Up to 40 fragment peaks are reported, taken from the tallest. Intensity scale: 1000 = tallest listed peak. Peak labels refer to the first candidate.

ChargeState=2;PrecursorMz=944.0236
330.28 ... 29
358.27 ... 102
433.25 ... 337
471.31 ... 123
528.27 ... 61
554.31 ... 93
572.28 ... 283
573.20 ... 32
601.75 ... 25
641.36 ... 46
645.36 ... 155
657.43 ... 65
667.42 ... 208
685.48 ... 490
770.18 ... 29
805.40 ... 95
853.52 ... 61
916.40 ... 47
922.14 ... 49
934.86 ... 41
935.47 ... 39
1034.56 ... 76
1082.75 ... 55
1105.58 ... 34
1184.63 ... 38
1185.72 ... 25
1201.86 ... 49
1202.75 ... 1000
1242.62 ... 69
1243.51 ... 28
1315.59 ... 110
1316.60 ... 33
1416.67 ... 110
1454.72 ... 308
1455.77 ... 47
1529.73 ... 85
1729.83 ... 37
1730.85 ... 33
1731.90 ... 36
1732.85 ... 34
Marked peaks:
330.28 a_1
358.27 b_1
433.25 y_2
471.31 b_2
554.31 b_3-H2O
572.28 b_3
573.20 b_3 M+1
601.75 y_9++
645.36 y_4
657.43 a_4
667.42 b_4-H2O
685.48 b_4
805.40 y_5
853.52 b_6
916.40 y_6-NH3
934.86 p-H2O++
1034.56 y_7
1082.75 b_8
1105.58 y_8
1184.63 y_9-H2O
1185.72 y_9-H2O M+1
1202.75 y_9
1242.62 b_9
1243.51 b_9 M+1
1315.59 y_10
1316.60 y_10 M+1
1416.67 y_11
1454.72 b_11
1455.77 b_11 M+1
1529.73 y_12
Hits:
- [TMT6plex]-QLTLPATQC[Carbamidomethyl]PDGK[TMT6plex] | 99%
Mods: a TMT 6/10/11-plex tag on the N-terminus, carbamidomethylation on C9 and a TMT 6/10/11-plex tag on K13
Calculated mass: 1886.0337 Da
Precursor error: -0.6 ppm
Explained intensity: 91%
Cleavages seen: 9 of 12
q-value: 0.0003
Order not shown by the fragments: T7-Q8, P10-D11, G12-K13

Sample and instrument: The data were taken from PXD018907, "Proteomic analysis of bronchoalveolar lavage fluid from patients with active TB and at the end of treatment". Species of origin: Homo sapiens. The proteins had been digested by trypsin. Spectra were acquired by CID fragmentation; the instrument was Orbitrap Fusion Lumos. Expect fragment mass errors of up to 0.5 m/z.